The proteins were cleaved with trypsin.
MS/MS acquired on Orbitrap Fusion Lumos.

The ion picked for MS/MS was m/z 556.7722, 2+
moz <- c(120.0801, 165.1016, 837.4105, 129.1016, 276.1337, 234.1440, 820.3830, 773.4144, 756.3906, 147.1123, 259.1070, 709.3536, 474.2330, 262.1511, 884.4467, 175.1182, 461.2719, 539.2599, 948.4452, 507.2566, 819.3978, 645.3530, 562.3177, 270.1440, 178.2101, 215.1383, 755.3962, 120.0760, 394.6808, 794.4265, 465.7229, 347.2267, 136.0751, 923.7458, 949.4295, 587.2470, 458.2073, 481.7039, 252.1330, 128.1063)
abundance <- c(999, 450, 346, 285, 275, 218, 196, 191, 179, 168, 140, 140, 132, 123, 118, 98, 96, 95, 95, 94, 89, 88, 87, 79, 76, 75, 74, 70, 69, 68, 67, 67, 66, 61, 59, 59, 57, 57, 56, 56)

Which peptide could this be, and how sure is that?
1. FQQM[Oxidation]TNLSK [firm, 99%]

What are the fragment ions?
120.08 [imm. F]; 837.41 [y7]; 129.10 [y1-H2O]; 276.13 [b2]; 234.14 [y2]; 820.38 [y7-NH3]; 773.41 [y7-CH4SO]; 147.11 [y1]; 259.11 [b2-NH3]; 709.35 [y6]; 474.23 [y8-H2O++]; 461.27 [y4]; 948.45 [y8-NH3]; 819.40 [y7-H2O]; 645.35 [y6-CH4SO]; 562.32 [y5]; 347.23 [y3]

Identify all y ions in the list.
y1, y2, y3, y4, y5, y6 and y7.

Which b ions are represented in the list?
b2.

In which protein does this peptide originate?
Heavy metal efflux pump, CzcA family (Fjoh_4462, A5FBE9), residues 426 to 434.

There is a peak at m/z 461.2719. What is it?
The ion at m/z 461.2719 is y4, corresponding to the last 4 residues (NLSK), charge 1+.